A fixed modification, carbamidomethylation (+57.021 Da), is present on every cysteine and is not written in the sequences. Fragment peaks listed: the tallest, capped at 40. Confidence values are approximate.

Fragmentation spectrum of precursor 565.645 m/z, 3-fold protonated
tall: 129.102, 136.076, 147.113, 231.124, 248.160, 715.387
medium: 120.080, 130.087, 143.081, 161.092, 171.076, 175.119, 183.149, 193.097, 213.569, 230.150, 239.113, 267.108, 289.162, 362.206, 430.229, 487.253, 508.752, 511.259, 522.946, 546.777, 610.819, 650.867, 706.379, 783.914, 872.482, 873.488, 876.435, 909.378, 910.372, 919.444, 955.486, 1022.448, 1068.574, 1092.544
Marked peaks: y1-18 129.102; y1-17 130.087; y1 147.113; y2-18 230.150; y2 248.160; y3 362.206; y14^3+ 522.946; b11^2+ 610.819; y12^2+ 650.867; y13-18^2+ 706.379; y13^2+ 715.387; y14^2+ 783.914
Sequences that fit:
* KHEGLERDLAALNTK	99%
Molecular formula: C72H123N23O24 | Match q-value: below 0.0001 | Residues the ladder does not order: G4-A11

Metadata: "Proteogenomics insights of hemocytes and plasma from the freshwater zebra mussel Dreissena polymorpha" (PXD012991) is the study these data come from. The biological source of the sample is Dreissena polymorpha. The peptides result from digestion with trypsin. Instrument for these spectra: Q Exactive.